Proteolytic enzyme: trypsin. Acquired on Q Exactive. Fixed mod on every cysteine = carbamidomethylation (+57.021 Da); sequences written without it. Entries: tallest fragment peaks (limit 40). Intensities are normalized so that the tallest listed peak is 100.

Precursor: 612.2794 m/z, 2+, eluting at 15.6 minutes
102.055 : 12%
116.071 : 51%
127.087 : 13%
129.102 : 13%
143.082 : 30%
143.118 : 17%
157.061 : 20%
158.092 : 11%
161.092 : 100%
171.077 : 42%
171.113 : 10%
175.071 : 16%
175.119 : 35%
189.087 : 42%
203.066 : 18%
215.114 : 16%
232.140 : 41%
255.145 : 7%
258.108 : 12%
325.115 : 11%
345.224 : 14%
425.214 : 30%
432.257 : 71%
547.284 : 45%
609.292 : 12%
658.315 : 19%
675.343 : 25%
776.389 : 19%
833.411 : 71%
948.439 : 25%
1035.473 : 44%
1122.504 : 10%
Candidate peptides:
1. TSSDGTQDSIGR | 99%
Modifications: none | Chemical formula: C46H78N16O23 | Calculated mass: 1222.5426 Da | Cleavages seen: 11 of 11 | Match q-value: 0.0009 | Observed mass: 1222.544 Da | Peptide ends: one end was not made by the enzyme
Fragment matches:
161.092: a2
432.257: y4
833.411: y8
547.284: y5
1035.473: y10
189.087: b2
171.077: b2-H2O
232.140: y2
175.119: y1
675.343: y6
948.439: y9
157.061: int SS-H2O
776.389: y7
658.315: y6-NH3
203.066: int SD
143.118: int IG-CO
215.114: y2-NH3
175.071: int SS
345.224: y3
258.108: b3-H2O
158.092: y1-NH3
1122.504: y11
171.113: int IG